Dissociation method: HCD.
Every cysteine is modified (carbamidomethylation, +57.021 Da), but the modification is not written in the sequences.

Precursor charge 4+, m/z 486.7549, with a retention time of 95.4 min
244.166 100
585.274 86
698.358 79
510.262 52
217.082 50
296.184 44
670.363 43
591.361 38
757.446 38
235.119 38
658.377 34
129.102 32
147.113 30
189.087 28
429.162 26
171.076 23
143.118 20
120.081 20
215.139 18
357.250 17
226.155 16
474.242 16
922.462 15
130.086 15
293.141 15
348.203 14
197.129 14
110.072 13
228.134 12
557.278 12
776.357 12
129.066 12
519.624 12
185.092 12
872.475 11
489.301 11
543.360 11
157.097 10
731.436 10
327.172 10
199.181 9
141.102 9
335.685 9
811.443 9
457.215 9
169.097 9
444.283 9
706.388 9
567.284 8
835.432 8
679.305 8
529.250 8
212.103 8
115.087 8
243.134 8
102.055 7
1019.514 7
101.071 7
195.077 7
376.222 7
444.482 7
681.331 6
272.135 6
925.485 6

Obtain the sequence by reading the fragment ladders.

Precursor record: m/z 486.7549 | charge 4+ | neutral mass 1942.990 Da.

y ladder from the C-terminus, baseline water + proton = 19.018:
y1 147.113: +128.095 = K
y2 244.166: +97.053 = P
y3 357.250: +113.084 = L/I
y5 591.361: +234.111 = a gap that may be A + Y, or F + S, or H + P (this step gives no order)
y6 706.388: +115.027 = D
y7 835.432: +129.044 = E
y8 922.462: +87.030 = S
y9 1019.514: +97.052 = P
Remainder from the last y ion to MH+: 924.48 = an unread stretch

b ladder, read from the N-terminal end, beginning with a proton (1.007):
b2 272.135: +271.128 = a gap that may be D + R (this step gives no order)
b4 457.215: +185.080 = a gap that may be A + N, or G + Q (this step gives no order)
b5 585.274: +128.059 = Q
b6 698.358: +113.084 = L/I
b7 811.443: +113.085 = L/I
b8 925.485: +114.042 = N

What the steps support is (271.128 Da)(185.080 Da)QLLNPSED(234.111 Da)LPK; they leave the rest open. Mass does not tell L from I, so L stands for either.

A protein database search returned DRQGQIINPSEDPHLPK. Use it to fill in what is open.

271.128 Da is DR, whose residues add up to 271.128.
185.080 Da is QG, whose residues add up to 185.080.
234.111 Da is PH, whose residues add up to 234.112.
The peptide's calculated mass is 1942.986 Da.

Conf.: 99%
Labelled peaks: 101.071: imm Q | 102.055: imm E | 110.072: imm H | 129.102: y1-H2O+ | 130.086: y1-NH3+ | 147.113: y1+ | 157.097: internal PS-CO | 185.092: internal PS | 189.087: internal SE-CO | 212.103: internal NP | 217.082: internal SE | 226.155: y2-H2O+ | 228.134: internal IN | 235.119: internal PH | 244.166: y2+ | 272.135: b2+ | 293.141: b5++ | 296.184: y5++ | 348.203: internal PHL | 357.250: y3+ | 429.162: internal PSED | 457.215: b4+ | 510.262: y9++ | 557.278: a5+ | 567.284: y10++ | 585.274: b5+ | 591.361: y5+ | 670.363: a6+ | 681.331: b6-NH3+ | 698.358: b6+ | 706.388: y6+ | 811.443: b7+ | 835.432: y7+ | 922.462: y8+ | 925.485: b8+ | 1019.514: y9+